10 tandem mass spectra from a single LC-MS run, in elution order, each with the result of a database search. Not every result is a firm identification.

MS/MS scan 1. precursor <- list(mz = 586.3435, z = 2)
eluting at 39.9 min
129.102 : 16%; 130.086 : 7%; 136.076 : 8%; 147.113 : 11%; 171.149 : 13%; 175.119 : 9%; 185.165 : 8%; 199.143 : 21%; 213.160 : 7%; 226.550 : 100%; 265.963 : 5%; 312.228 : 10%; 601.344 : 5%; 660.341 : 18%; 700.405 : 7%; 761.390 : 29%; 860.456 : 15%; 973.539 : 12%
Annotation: 171.149 (a2), 175.119 (y1), 185.165 (internal-VL-28), 199.143 (b2), 213.160 (internal-VL), 312.228 (b3), 660.341 (y8), 761.390 (y9), 860.456 (y10), 973.539 (y11)
Peptide call: VVLVTGGGSGIGR, probable
Mods: none
Molecular formula: C50H90N16O16
Observed mass: 1170.672 Da

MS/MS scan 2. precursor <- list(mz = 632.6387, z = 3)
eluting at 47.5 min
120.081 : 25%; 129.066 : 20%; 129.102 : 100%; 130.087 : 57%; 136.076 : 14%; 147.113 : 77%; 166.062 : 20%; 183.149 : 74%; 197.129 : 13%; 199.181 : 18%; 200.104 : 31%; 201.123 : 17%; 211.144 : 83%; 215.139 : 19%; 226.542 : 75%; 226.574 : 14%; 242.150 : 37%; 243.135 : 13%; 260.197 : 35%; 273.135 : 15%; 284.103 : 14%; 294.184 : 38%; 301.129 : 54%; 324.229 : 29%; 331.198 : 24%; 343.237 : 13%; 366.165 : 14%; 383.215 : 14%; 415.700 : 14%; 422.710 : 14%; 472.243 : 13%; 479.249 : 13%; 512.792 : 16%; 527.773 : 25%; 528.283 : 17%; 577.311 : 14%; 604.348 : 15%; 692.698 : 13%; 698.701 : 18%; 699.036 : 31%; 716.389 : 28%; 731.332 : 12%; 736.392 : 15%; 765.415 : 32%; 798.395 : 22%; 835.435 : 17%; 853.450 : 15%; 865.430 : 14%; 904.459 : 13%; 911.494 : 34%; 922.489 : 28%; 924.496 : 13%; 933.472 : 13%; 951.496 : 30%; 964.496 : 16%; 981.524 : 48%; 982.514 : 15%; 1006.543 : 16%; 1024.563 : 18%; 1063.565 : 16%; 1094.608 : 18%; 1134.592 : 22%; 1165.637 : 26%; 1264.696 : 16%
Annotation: 120.081 (immonium F), 129.102 (y1-18), 130.087 (y1-17), 136.076 (immonium Y), 147.113 (y1), 273.135 (a2), 294.184 (y2), 301.129 (b2), 798.395 (y14(2+)), 865.430 (y7)
Peptide call: YHSVEEGTKDIVEDFK, probable
Mods: none
Molecular formula: C84H126N20O30
Observed mass: 1894.894 Da

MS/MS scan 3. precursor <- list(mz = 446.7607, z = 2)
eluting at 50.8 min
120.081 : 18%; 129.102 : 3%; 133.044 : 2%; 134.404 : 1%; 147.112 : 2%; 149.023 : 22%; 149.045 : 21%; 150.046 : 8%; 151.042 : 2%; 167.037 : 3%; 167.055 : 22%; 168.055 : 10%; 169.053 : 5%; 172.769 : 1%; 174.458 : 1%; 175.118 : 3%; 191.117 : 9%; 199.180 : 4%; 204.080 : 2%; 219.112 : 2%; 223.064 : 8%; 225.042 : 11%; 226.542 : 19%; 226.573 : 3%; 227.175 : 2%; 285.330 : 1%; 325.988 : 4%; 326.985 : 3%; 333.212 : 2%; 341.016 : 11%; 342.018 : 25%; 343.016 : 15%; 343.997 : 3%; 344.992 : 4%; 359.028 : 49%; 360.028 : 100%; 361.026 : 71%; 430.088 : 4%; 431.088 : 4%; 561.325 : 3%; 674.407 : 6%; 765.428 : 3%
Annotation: 120.081 (immonium F), 129.102 (y1-18), 147.112 (y1), 191.117 (a2), 219.112 (b2), 333.212 (y3), 561.325 (y5), 674.407 (y6)
Peptide call: AFIIDSVK, probable
Mods: none
Molecular formula: C42H69N9O12
Observed mass: 891.507 Da

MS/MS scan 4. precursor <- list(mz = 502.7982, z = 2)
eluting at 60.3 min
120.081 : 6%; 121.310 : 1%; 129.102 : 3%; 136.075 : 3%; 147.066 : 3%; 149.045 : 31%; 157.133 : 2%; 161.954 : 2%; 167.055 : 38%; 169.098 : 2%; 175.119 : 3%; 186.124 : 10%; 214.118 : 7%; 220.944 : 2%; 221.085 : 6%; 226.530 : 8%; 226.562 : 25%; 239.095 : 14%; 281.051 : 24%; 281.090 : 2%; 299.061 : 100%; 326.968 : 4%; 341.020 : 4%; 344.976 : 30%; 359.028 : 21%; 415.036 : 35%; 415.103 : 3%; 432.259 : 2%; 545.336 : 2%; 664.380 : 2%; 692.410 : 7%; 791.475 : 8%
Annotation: 120.081 (immonium F), 175.119 (y1), 186.124 (a2), 214.118 (b2), 432.259 (y4), 545.336 (y5), 692.410 (y6), 791.475 (y7)
Peptide call: NVVFIISGR, probable
Mods: none
Molecular formula: C46H77N13O12
Observed mass: 1003.582 Da

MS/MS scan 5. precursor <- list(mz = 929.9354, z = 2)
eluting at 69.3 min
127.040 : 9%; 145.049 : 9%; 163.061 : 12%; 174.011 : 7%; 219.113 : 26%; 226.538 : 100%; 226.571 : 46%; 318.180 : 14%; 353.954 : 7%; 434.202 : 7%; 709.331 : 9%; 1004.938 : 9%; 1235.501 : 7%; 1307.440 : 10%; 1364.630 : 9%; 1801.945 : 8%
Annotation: 219.113 (b2), 318.180 (b3), 709.331 (y5)
Peptide call: FAVLSDQLEM[Oxidation]YQQDR, possible
Observed mass: 1857.856 Da

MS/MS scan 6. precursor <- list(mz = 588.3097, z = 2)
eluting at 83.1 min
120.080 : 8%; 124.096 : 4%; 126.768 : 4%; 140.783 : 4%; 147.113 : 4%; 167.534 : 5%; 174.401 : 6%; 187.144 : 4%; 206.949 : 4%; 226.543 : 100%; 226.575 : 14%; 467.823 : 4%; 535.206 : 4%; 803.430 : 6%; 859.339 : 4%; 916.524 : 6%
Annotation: 147.113 (y1), 803.430 (y6), 916.524 (y7)
Peptide call: VC[Carbamidomethyl]LEDLWLK, probable
Mods: carbamidomethylation on C2
Molecular formula: C54H86N12O15S
Observed mass: 1174.605 Da

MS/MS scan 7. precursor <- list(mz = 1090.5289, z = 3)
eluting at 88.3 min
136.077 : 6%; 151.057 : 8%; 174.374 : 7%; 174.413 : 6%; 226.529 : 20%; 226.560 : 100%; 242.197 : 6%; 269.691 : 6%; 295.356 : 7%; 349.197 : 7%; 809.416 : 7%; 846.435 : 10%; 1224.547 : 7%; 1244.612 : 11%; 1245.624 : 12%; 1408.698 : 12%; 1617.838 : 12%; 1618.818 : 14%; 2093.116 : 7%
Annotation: 136.077 (immonium Y), 809.416 (y14(2+)), 846.435 (y7), 1224.547 (b10), 1244.612 (y11), 1245.624 (y11 13C), 1617.838 (y14)
Peptide call: DWNKNNTTSYLDLSPIYGNNIDEQLSVR, possible
Observed mass: 3268.565 Da

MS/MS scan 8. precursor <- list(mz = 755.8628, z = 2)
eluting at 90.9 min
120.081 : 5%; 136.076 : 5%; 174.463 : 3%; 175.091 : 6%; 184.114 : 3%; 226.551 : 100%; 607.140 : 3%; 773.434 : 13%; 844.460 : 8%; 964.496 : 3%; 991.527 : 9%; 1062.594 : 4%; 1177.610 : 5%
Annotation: 120.081 (immonium F), 175.091 (a2), 773.434 (y7), 844.460 (y8), 991.527 (y9), 1062.594 (y10), 1177.610 (y11)
Peptide call: AMMDAFAPFSIGPR, probable
Mods: none
Molecular formula: C68H103N17O18S2
Observed mass: 1509.711 Da

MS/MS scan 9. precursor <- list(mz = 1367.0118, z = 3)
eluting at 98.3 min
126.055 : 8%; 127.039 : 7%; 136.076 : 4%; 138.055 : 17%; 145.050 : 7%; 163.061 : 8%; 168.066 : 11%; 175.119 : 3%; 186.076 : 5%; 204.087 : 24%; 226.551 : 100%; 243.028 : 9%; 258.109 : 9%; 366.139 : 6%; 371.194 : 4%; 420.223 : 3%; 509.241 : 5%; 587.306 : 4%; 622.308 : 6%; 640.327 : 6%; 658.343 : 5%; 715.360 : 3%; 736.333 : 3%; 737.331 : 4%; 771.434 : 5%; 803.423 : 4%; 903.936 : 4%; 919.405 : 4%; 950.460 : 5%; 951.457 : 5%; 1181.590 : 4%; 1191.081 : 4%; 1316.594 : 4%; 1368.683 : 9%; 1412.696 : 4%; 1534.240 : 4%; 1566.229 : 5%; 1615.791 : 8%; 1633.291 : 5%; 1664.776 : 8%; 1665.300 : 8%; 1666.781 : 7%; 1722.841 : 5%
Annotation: 136.076 (immonium Y), 175.119 (y1), 258.109 (b3), 371.194 (b4), 622.308 (y6), 640.327 (b7-18), 658.343 (b7), 736.333 (y7), 771.434 (b8), 1181.590 (y22-17(2+)), 1664.776 (y15)
Peptide call: AADISSLIVVEDSGISYSQNGVTKPFEDILVDNGM[Oxidation]TAAR, possible
Observed mass: 4098.014 Da

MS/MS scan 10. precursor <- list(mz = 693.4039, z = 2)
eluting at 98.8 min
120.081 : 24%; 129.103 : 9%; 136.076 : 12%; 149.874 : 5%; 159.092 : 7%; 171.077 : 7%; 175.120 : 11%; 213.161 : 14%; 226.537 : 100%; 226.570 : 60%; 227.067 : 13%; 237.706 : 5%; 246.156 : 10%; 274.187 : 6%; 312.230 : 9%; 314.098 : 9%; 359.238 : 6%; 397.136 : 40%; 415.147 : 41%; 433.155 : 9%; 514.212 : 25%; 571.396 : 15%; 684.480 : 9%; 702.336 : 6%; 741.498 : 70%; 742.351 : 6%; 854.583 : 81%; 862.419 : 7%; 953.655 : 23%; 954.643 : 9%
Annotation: 175.120 (y1), 213.161 (internal-VI), 227.067 (b2-18), 246.156 (y2), 314.098 (b3-18), 359.238 (y3), 415.147 (b4-18), 433.155 (b4), 514.212 (b5-18), 571.396 (y5), 684.480 (y6), 702.336 (b7), 741.498 (y7), 854.583 (y8), 953.655 (y9)
Peptide call: [Acetyl]-SDSTVIGIVLIAR, confident
Mods: acetylation on the N-terminus
Molecular formula: C61H108N16O20
Observed mass: 1384.793 Da

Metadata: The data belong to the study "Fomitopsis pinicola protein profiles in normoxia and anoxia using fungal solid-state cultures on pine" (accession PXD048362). Source species: Fomitopsis pinicola. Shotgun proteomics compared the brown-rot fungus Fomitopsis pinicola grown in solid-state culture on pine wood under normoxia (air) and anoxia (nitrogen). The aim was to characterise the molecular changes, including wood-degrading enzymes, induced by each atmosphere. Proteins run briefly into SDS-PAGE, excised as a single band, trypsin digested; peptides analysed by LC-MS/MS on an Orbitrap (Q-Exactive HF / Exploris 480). Protein cleavage by trypsin. The measurements were made on Orbitrap Exploris 480.